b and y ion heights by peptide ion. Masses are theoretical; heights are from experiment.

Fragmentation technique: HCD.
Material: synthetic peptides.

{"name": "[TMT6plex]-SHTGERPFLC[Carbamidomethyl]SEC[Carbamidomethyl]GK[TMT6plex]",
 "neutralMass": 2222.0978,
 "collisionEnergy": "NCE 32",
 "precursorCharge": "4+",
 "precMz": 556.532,
 "ions": [[217.152,30,"y2++"],[227.634,30,"b2++"],[278.158,40,"b3++"],[297.168,280,"y3++"],[317.202,20,"b1+"],[361.689,20,"y4++"],[376.276,190,"y1+"],[381.203,50,"b8+++"],[418.898,100,"b9+++"],[433.297,999,"y2+"],[449.241,70,"b6++"],[454.261,70,"b2+"],[472.241,120,"b10+++"],[501.252,20,"b11+++"],[544.266,30,"b12+++"],[571.301,210,"b8++"],[593.328,949,"y3+"],[627.843,639,"b9++"],[707.859,480,"b10++"],[722.370,150,"y4+"],[741.873,20,"y10++"],[751.375,390,"b11++"],[806.395,10,"y11++"],[809.402,130,"y5+"],[815.896,669,"b12++"],[834.905,30,"y12++"],[885.429,20,"y13++"],[895.911,10,"b13++"]]}

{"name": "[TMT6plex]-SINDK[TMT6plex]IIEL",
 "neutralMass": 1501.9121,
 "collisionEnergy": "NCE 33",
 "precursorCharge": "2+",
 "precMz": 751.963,
 "ions": [[317.202,130,"b1+"],[430.286,80,"b2+"],[508.811,240,"b5++"],[544.329,50,"b3+"],[565.353,729,"b6++"],[621.895,999,"b7++"],[659.356,480,"b4+"],[686.416,999,"b8++"],[844.570,290,"y5+"],[959.597,30,"y6+"],[1016.614,10,"b5+"],[1073.640,70,"y7+"],[1129.698,20,"b6+"],[1186.724,40,"y8+"]]}

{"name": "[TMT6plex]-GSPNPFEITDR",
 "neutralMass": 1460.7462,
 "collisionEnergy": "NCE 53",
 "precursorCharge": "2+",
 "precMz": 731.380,
 "ions": [[175.119,999,"y1+"],[287.192,519,"b1+"],[290.146,90,"y2+"],[317.164,10,"y5++"],[374.224,719,"b2+"],[391.194,60,"y3+"],[471.276,10,"b3+"],[504.278,100,"y4+"],[585.319,959,"b4+"],[633.320,20,"y5+"],[682.372,30,"b5+"],[780.389,10,"y6+"],[829.441,10,"b6+"],[877.441,20,"y7+"]]}

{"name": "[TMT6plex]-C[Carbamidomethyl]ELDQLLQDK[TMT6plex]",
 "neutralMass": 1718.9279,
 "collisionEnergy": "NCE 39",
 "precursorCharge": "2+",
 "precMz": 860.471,
 "ions": [[376.276,999,"y1+"],[390.201,250,"b1+"],[519.243,420,"b2+"],[601.353,20,"y8++"],[619.361,290,"y3+"],[632.328,140,"b3+"],[732.445,240,"y4+"],[747.354,729,"b4+"],[845.529,90,"y5+"],[875.413,470,"b5+"],[973.588,150,"y6+"],[988.497,300,"b6+"],[1088.615,70,"y7+"],[1101.581,150,"b7+"],[1201.699,60,"y8+"],[1229.640,50,"b8+"],[1330.742,30,"y9+"],[1344.667,100,"b9+"]]}

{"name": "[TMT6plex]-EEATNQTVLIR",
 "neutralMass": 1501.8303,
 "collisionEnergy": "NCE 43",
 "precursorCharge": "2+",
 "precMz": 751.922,
 "ions": [[175.119,999,"y1+"],[288.203,140,"y2+"],[359.213,450,"b1+"],[401.287,130,"y3+"],[488.255,480,"b2+"],[500.355,100,"y4+"],[559.292,440,"b3+"],[601.403,80,"y5+"],[660.340,380,"b4+"],[729.462,60,"y6+"],[774.383,310,"b5+"],[843.505,70,"y7+"],[902.442,230,"b6+"],[944.552,60,"y8+"],[1003.489,160,"b7+"],[1015.589,140,"y9+"],[1102.558,50,"b8+"],[1144.632,110,"y10+"],[1215.642,20,"b9+"]]}

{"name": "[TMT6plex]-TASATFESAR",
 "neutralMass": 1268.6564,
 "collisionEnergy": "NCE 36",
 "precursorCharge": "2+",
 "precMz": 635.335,
 "ions": [[175.119,999,"y1+"],[246.156,110,"y2+"],[331.218,440,"b1+"],[333.188,829,"y3+"],[402.255,310,"b2+"],[462.231,80,"y4+"],[489.287,320,"b3+"],[560.324,430,"b4+"],[609.299,130,"y5+"],[661.372,949,"b5+"],[710.347,150,"y6+"],[781.384,190,"y7+"],[808.440,480,"b6+"],[868.416,400,"y8+"],[937.483,799,"b7+"],[939.453,729,"y9+"],[1024.515,390,"b8+"],[1095.552,270,"b9+"]]}

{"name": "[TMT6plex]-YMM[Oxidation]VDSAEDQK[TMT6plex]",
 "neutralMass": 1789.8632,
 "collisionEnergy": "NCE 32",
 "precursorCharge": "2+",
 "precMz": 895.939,
 "ions": [[376.276,237,"y1+"],[393.234,394,"b1+"],[504.334,999,"y2+"],[524.274,131,"b2+"],[619.361,184,"y3+"],[671.309,79,"b3+"],[748.404,105,"y4+"],[770.378,79,"b4+"],[819.441,131,"y5+"],[885.405,184,"b5+"],[906.473,526,"y6+"],[972.437,26,"b6+"],[1021.500,237,"y7+"],[1120.568,131,"y8+"],[1172.516,26,"b8+"],[1287.543,131,"b9+"],[1398.644,26,"y10+"]]}

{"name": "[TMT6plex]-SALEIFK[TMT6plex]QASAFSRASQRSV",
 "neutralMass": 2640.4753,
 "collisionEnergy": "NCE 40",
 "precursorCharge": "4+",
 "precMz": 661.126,
 "ions": [[205.118,53,"y2+"],[317.202,158,"b1+"],[388.239,210,"b2+"],[445.744,105,"y8++"],[501.323,368,"b3+"],[576.310,105,"y5+"],[598.313,53,"y11++"],[624.392,473,"b7++"],[630.366,999,"b4+"],[633.685,105,"y15+++"],[633.831,105,"y12++"],[647.347,315,"y6+"],[665.719,158,"b14+++"],[671.379,158,"y16+++"],[688.421,263,"b8++"],[697.860,158,"y13++"],[714.394,53,"y17+++"],[723.940,158,"b9++"],[743.450,421,"b5+"],[752.088,105,"y18+++"],[761.095,158,"b17+++"],[767.456,315,"b10++"],[775.767,158,"y19+++"],[802.974,158,"b11++"],[876.489,105,"y14++"],[890.518,105,"b6+"],[950.024,105,"y15++"],[1071.087,53,"y17++"]]}

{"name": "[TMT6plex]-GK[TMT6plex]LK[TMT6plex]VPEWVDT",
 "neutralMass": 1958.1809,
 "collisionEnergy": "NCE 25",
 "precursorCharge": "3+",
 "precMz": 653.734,
 "ions": [[120.066,100,"y1+"],[235.092,300,"y2+"],[334.161,50,"y3+"],[379.270,50,"b3++"],[520.240,50,"y4+"],[557.899,200,"b4++"],[607.434,999,"b5++"],[720.481,250,"b7++"],[746.336,200,"y6+"],[813.521,250,"b8++"],[863.055,250,"b9++"],[920.569,100,"b10++"]]}

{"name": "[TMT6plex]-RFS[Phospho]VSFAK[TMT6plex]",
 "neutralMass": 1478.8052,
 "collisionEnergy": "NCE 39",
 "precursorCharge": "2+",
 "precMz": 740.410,
 "ions": [[376.276,989,"y1+"],[386.271,999,"b1+"],[447.313,480,"y2+"],[533.340,200,"b2+"],[594.381,300,"y3+"],[681.413,509,"y4+"],[780.482,270,"y5+"]]}